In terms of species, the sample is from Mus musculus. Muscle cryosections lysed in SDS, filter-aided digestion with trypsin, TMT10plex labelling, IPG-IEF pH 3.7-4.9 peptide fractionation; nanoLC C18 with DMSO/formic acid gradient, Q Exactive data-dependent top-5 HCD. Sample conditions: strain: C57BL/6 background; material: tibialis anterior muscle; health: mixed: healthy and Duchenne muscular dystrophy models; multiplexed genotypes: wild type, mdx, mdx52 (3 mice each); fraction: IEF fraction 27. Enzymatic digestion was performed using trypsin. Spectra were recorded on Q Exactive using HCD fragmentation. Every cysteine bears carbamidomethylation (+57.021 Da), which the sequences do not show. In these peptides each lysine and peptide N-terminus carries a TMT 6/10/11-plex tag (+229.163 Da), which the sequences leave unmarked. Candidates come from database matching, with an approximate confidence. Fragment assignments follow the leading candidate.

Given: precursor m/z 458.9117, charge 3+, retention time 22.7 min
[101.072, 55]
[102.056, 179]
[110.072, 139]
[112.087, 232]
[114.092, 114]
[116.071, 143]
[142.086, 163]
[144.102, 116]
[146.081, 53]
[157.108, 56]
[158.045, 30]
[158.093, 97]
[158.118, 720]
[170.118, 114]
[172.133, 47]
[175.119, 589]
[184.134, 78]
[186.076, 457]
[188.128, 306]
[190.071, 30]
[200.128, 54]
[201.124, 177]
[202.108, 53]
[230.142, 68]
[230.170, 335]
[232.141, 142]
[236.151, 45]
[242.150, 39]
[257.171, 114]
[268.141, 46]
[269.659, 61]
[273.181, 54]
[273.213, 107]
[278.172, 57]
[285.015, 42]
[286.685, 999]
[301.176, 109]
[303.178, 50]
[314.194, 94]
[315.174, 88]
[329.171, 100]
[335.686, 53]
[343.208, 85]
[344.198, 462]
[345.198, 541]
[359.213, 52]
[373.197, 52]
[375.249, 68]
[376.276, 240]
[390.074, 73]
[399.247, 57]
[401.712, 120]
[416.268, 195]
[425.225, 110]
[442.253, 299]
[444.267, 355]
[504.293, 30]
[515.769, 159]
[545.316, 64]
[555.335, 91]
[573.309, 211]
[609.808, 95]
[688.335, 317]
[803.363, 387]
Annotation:
101.072 → immonium Q
102.056 → immonium E
112.087 → immonium R-NH3
157.108 → y1-H2O
158.093 → y1-NH3
175.119 → y1
230.142 → y3^2+
230.170 → cleaved tag
242.150 → int(LQ)
278.172 → y4-NH3^2+
286.685 → y4^2+
314.194 → y2-NH3
335.686 → y5-NH3^2+
344.198 → y5^2+
345.198 → b1
401.712 → y6^2+
416.268 → a2
442.253 → y3-NH3
444.267 → b2
515.769 → y8^2+
545.316 → a3
555.335 → y4-NH3
573.309 → b3
688.335 → b4
803.363 → b5
Putative peptide: DVEDDLQRR (confidence 99%)
Formula: C53[13C]4H96N17[15N]O21
Calculated mass: 1373.7102 Da
Mass error: +2.2 ppm
Share of listed intensity explained: 57%
Bond coverage: 7 of 8
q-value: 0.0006
Source protein: N-alpha-acetyltransferase 35, NatC auxiliary subunit (Naa35, Q6PHQ8)
Residues: 199-207
Protein's organism: Mus musculus
Precursor neutral mass: 1373.713 Da
Residues the ladder does not order: Q7-R8